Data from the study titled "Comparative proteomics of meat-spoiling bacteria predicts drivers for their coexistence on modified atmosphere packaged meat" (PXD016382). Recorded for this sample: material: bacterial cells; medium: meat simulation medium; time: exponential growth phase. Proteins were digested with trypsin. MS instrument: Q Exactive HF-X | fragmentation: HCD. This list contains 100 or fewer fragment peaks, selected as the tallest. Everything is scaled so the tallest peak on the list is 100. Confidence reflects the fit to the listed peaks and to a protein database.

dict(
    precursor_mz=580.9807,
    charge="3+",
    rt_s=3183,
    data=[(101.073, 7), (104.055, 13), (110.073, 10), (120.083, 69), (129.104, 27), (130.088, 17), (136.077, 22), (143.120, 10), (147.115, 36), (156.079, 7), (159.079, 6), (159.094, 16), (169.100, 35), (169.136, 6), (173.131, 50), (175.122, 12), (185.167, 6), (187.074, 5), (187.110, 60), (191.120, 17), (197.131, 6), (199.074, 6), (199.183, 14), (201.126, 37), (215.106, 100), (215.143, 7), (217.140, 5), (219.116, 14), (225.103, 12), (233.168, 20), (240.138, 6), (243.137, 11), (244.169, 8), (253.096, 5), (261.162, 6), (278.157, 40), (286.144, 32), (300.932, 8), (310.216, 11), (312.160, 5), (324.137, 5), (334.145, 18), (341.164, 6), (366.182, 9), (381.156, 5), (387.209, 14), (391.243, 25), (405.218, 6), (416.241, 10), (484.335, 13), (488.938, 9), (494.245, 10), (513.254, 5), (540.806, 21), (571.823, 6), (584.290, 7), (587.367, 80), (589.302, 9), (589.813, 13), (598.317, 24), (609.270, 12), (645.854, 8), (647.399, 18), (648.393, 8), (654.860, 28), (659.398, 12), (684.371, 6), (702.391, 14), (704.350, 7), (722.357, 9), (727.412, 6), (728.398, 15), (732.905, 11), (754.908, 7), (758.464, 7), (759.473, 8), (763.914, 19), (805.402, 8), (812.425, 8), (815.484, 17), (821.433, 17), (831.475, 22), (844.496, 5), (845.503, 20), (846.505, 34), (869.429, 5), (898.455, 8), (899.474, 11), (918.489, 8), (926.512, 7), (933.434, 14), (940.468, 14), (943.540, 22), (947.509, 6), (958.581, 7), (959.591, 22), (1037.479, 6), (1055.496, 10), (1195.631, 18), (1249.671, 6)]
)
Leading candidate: VDAFLN[Deamidated]HQIDPVLMK
Conf.: 0.99
Calculated mass: 1739.8916 Da
Mass error: +16.4 ppm
Bonds covered: 13 of 14
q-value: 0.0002
Species: Brochothrix thermosphacta
Neutral mass: 1739.920 Da
Stretches of unproven order: P11-V12
Identified fragments:
- 101.073: Imm-Q
- 104.055: Imm-M
- 110.073: Imm-H
- 120.083: Imm-F
- 129.104: y1-H2O
- 130.088: y1-NH3
- 147.115: y1
- 159.079: DA-CO internal
- 169.136: PV-CO internal
- 187.074: DA internal
- 187.110: a2
- 191.120: AF-CO internal
- 197.131: PV internal
- 215.106: b2
- 219.116: AF internal
- 225.103: N[Deamidated]H-CO internal
- 233.168: FL-CO internal
- 253.096: N[Deamidated]H internal
- 261.162: FL internal
- 278.157: y2
- 286.144: b3
- 310.216: PVL internal
- 312.160: DPV internal
- 334.145: DAF internal
- 366.182: LN[Deamidated]H internal
- 381.156: N[Deamidated]HQ internal
- 391.243: y3
- 494.245: LN[Deamidated]HQ internal
- 513.254: FLN[Deamidated]H internal
- 540.806: y9^2
- 587.367: y5
- 598.317: y10^2
- 645.854: y11-H2O^2
- 654.860: y11^2
- 702.391: y6
- 728.398: y12^2
- 754.908: y13-H2O^2
- 763.914: y13^2
- 812.425: y14-H2O^2
- 815.484: y7
- 821.433: y14^2
- 926.512: y8-NH3
- 943.540: y8
- 1195.631: y10